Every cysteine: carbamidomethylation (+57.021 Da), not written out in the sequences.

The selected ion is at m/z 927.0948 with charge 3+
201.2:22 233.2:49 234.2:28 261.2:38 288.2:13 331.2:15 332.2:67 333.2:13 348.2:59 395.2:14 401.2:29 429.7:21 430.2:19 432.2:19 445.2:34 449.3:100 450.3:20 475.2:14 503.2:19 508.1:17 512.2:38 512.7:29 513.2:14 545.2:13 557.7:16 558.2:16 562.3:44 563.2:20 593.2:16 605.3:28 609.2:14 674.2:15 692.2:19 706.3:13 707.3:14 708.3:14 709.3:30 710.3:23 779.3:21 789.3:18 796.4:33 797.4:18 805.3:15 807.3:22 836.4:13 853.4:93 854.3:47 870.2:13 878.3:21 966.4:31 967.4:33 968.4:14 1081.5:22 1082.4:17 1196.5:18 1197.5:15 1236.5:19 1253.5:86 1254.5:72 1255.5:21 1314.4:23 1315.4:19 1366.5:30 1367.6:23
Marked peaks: 348.2: y3; 449.3: y4; 562.3: y5; 709.3: y6; 796.4: y7; 853.4: y8; 966.4: y9; 1081.5: y10; 1196.5: y11; 1253.5: y12; 1366.5: y13; 261.2: b2; 332.2: b3; 445.2: b4; 605.3: b5; 706.3: b6; 807.3: b7; 967.4: b8; 1314.4: b11; 707.3: b12 2+; 432.2: y4-NH3; 545.2: y5-NH3; 692.2: y6-NH3; 836.4: y8-NH3; 233.2: a2; 779.3: y7-NH3 or a7; 450.3: y4 isotope; 563.2: y5 isotope; 797.4: y7 isotope; 854.3: y8 isotope; 968.4: b8 isotope; 1082.4: y10 isotope; 1197.5: y11 isotope; 1254.5: y12 isotope; 1315.4: b11 isotope; 1367.6: y13 isotope
Assignment: M(+15.99)IALCTTCM(+15.99)AEVIGDDLGSFITNSK
Assignment confidence: very high, 99%
Modified residues: oxidation on M1 and oxidation on M9 | Elemental formula: C115H191N29O42S4 | Monoisotopic mass: 2778.2584 Da | Precursor mass error: +1.5 ppm | Matched intensity: 70% | Bonds covered: 19 of 24 | Protein: Nitrogenase molybdenum-iron protein beta chain (nifK, O84930) | Protein positions: 145-169 | Taxon: Trichodesmium erythraeum | Neutral mass: 2778.263 Da | Residues whose order the peaks leave open: M1-I2, M9-E11, N23-K25

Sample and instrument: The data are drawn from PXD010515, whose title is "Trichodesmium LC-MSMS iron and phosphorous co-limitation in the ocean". The sample was obtained from Trichodesmium erythraeum IMS101. Sample conditions: strain: IMS101. For digestion, trypsin was used. Note that the instrument was Orbitrap Fusion. Fragment m/z values are accurate only to about 0.5.